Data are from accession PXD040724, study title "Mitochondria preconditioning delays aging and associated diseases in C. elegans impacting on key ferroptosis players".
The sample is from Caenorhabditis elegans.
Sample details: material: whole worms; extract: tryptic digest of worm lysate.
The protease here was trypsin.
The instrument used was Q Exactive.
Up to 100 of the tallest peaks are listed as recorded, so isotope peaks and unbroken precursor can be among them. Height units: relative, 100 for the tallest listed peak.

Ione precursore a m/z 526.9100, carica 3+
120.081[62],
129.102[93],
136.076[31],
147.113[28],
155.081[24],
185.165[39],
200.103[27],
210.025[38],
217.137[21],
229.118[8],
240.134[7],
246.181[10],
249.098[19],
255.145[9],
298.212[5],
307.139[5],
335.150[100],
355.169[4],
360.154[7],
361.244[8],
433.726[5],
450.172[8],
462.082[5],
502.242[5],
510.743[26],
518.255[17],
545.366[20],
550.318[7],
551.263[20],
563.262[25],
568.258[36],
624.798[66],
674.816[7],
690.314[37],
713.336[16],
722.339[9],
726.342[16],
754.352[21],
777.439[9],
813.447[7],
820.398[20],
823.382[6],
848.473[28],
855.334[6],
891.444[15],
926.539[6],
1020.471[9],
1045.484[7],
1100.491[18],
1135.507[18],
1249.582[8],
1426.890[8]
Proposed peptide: AGAMLDEAEKLDC[Carbamidomethyl]R (90%)
Elemental formula: C63H107N19O24S2; Calculated monoisotopic mass: 1577.7178 Da; Intensity explained: 39%; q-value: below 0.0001; Source protein: Calponin-homology (CH) domain-containing protein (plst-1, U4PMA7); Residues: 58-71; Species: Caenorhabditis elegans; Observed mass: 1577.708 Da; Order taken from the database: G2-A3, E9-K10, C13-R14
Peak identities: 200.103 [b3+], 335.150 [y2+], 450.172 [y3+], 510.743 [y8++], 563.262 [y4+], 568.258 [y9++], 624.798 [y10++], 690.314 [y11++], 754.352 [y13++], 820.398 [y6+], 891.444 [y7+], 1020.471 [y8+], 1135.507 [y9+]